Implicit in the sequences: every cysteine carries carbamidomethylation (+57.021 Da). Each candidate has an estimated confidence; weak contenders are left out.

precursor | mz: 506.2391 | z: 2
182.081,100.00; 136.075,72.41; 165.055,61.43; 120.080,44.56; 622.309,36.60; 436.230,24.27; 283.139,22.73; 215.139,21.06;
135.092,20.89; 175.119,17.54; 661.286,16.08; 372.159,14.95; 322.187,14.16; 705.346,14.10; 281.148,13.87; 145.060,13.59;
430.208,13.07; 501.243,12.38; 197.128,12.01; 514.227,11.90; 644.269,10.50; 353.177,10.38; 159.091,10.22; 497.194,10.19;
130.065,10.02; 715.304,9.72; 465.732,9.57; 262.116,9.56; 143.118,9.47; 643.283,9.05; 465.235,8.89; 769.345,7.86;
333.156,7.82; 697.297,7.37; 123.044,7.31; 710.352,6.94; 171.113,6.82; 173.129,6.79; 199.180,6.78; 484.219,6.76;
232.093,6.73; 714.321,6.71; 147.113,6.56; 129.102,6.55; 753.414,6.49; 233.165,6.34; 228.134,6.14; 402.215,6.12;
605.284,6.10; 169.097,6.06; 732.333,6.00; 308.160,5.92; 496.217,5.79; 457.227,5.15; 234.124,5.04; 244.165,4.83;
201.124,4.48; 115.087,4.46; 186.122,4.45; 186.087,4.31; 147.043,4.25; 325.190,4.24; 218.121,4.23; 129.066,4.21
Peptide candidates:
1) ELM(ox)WNFR | confident
Modified residues: oxidation on M3
Calculated monoisotopic mass: 1010.4644 Da
Mass error: -0.7 ppm
Bond coverage: 5 of 6
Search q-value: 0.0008
Order not shown by the fragments: E1-L2
Explained peaks: 120.08 is immonium F, 159.09 is immonium W, 175.12 is y1, 215.14 is a2, 322.19 is y2, 372.16 is b3-18, 436.23 is y3, 605.28 is y4-17, 622.31 is y4, 705.35 is y5-64, 769.35 is y5

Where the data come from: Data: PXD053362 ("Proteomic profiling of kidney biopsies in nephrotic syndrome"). The origin of the sample is Homo sapiens. Digested with trypsin. Tandem mass spectra were obtained on Orbitrap Exploris 480 by means of HCD fragmentation.